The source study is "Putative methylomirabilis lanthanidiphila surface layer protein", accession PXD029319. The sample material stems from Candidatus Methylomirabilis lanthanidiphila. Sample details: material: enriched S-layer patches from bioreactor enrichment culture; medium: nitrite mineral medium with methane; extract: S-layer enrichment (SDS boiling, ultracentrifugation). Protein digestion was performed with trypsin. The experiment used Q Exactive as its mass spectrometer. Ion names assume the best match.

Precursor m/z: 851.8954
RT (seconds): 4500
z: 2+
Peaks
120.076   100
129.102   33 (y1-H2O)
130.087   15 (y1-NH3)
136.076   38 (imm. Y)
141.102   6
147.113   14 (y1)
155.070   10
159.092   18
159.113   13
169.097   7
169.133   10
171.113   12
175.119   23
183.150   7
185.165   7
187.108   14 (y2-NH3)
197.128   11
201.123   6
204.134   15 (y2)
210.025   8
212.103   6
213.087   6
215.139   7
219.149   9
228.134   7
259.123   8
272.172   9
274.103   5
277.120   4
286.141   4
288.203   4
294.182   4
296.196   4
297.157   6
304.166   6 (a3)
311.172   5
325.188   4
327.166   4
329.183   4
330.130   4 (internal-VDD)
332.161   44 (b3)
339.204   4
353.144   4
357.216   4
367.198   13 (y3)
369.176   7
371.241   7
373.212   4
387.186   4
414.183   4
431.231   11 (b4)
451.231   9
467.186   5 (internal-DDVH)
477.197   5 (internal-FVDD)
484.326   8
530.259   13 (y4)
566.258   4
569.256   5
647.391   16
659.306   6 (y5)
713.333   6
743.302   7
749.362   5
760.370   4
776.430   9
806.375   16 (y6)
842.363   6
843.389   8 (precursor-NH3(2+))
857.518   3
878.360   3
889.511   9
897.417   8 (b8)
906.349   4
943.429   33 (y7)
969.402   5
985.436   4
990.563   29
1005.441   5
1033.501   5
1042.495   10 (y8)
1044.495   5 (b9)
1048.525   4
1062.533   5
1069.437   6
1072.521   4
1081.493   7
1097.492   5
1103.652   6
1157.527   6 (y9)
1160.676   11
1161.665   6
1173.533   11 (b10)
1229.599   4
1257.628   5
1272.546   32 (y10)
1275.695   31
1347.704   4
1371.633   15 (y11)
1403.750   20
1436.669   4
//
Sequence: [Formyl]-GVFVDDVHFEYYGK
Match confidence: 0.90
Chemical formula: C81H107N17O24; Theoretical neutral mass: 1701.7675 Da; Error: +5.1 ppm; Share of listed intensity explained: 37%; Bond coverage: 11 of 13; Observed mass: 1701.776 Da